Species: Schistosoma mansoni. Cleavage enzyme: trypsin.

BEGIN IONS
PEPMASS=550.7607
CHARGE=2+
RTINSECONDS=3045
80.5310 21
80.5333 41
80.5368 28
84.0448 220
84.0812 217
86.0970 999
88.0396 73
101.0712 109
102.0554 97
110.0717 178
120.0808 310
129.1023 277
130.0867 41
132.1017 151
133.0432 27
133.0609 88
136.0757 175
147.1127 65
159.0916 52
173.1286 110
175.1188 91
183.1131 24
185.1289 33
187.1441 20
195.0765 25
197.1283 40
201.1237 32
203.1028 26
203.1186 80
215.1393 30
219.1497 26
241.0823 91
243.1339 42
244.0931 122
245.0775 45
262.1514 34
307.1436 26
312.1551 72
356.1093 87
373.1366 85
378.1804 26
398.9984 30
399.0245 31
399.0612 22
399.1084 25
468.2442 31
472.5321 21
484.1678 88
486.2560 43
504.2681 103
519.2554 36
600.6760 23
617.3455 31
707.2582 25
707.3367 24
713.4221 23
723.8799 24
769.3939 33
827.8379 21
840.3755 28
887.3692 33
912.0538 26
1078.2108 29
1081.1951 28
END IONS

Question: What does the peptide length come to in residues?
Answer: 9 residues.

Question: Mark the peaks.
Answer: y1 +L at 132.1017, y4 +KDE at 504.2681, y5 +I at 617.3455, b2 +[Gln->pyro-Glu]-QE at 241.0823, b3 +D at 356.1093, b4 +Q at 484.1678, b7 +IKD at 840.3755, y2-H2O at 243.1339, y4-H2O at 486.2560, b6-H2O at 707.3367, a1 at 84.0448, internal EDQ at 373.1366, immonium K-NH3 at 84.0812, immonium L/I at 86.0970, immonium D at 88.0396, immonium Q at 101.0712, immonium E at 102.0554

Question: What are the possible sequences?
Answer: [Gln->pyro-Glu]-QEDQIKDEL, probability 99%

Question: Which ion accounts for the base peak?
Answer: That peak, m/z 86.0970, is immonium L/I: the immonium ion of leucine or isoleucine.

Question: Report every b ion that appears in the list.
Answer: b2, b3, b4 and b7.

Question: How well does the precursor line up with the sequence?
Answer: Referenced to the computed m/z of 550.7589, the error is +3.2 ppm.

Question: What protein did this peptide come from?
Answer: Protein disulfide-isomerase (G4LYC3), residues 474 to 482; it is shared, with other genes numbering 1.